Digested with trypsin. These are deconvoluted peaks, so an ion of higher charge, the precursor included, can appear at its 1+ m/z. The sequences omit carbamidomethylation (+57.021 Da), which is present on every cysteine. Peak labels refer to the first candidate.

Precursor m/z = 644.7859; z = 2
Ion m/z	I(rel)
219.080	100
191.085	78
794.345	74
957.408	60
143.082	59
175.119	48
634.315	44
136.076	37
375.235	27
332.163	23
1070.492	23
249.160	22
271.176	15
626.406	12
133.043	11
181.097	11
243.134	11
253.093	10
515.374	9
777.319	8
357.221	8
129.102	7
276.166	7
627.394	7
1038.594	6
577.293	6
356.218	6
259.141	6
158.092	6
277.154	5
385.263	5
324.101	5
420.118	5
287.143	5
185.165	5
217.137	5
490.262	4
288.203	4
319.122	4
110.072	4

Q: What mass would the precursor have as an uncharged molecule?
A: 1287.557 Da; that is (m/z − 1.00728) times 2.

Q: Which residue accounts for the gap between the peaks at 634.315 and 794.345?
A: The observed gap, 160.030, agrees with the residue mass of cysteine (C) with carbamidomethylation, 160.031.

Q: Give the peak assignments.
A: 175.119 y1; 276.166 y2; 375.235 y3; 490.262 y4; 577.293 y5; 634.315 y6; 794.345 y7; 957.408 y8; 1070.492 y9; 219.080 b2; 332.163 b3; 158.092 y1-NH3; 259.141 y2-NH3; 357.221 y3-H2O; 777.319 y7-NH3; 191.085 a2; 249.160 internal-LY-CO; 277.154 internal-LY; 324.101 internal-YC; 420.118 internal-CGSD; 133.043 imm C(cam); 136.076 imm Y

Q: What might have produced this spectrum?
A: SMLYCGSDVTR, 0.99

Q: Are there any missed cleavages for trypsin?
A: Count: 0.

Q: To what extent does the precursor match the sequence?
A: Using the theoretical m/z of 644.7867, one obtains an error of -1.2 ppm.

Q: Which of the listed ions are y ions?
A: y1, y2, y3, y4, y5, y6, y7, y8 and y9.